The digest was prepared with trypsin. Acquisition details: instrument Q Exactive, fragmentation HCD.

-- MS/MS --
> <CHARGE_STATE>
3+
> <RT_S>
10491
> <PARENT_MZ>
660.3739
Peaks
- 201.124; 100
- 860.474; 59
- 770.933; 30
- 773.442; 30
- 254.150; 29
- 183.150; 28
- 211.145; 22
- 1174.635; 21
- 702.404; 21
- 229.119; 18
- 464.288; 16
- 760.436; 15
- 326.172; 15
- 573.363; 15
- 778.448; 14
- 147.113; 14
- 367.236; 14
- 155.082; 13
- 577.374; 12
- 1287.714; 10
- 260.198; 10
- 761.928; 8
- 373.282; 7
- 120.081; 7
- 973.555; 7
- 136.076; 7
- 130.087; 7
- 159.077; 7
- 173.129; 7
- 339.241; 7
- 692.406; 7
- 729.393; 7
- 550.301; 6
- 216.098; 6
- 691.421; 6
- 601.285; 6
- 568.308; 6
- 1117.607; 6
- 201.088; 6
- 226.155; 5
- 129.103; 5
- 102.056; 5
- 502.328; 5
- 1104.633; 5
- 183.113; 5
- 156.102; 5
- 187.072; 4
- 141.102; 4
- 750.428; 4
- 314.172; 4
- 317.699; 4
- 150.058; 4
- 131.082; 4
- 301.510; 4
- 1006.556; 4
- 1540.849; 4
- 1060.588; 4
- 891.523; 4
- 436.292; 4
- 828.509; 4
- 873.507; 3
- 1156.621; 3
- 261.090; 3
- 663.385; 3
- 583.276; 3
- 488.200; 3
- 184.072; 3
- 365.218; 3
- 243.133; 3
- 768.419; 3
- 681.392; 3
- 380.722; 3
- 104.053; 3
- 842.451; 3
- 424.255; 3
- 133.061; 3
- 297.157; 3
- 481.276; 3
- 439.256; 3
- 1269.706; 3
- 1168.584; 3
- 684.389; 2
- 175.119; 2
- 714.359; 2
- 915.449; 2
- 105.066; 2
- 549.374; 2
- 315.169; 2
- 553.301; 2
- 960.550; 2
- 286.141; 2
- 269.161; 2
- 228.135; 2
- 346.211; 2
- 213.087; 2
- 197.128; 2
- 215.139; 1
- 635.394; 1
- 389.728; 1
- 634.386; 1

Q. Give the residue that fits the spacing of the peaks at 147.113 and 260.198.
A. Between the peaks lies a gap of 113.085, matching leucine or isoleucine (L/I), for which the residue mass is 113.084.

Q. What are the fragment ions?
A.
147.113 → y1
260.198 → y2
373.282 → y3
502.328 → y4
573.363 → y5
702.404 → y6
773.442 → y7
860.474 → y8
973.555 → y9
1060.588 → y10
1117.607 → y11
1174.635 → y12
1287.714 → y13
1540.849 → y16
770.933 → y16++
229.119 → b2
326.172 → b3
439.256 → b4
1006.556 → b11
129.103 → y1-H2O
130.087 → y1-NH3
684.389 → y6-H2O
550.301 → y11-H2O++
1156.621 → y12-H2O
1269.706 → y13-H2O
761.928 → y16-H2O++
201.124 → a2
131.082 → internal SA-CO
155.082 → internal PG
159.077 → internal SA
183.150 → internal IP-CO
201.088 → internal AE
211.145 → internal IP
215.139 → internal EL-CO
228.135 → internal LGG
243.133 → internal EL
254.150 → internal PGV
314.172 → internal AEL
315.169 → internal LGGS
365.218 → internal PLPG
367.236 → internal LPGV
424.255 → internal PGVLG
464.288 → internal PLPGV
481.276 → internal PGVLGG
577.374 → internal PLPGVL
102.056 → imm E

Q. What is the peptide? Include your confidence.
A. DIPLPGVLGGSLSAEAELLK [very strong, 99%]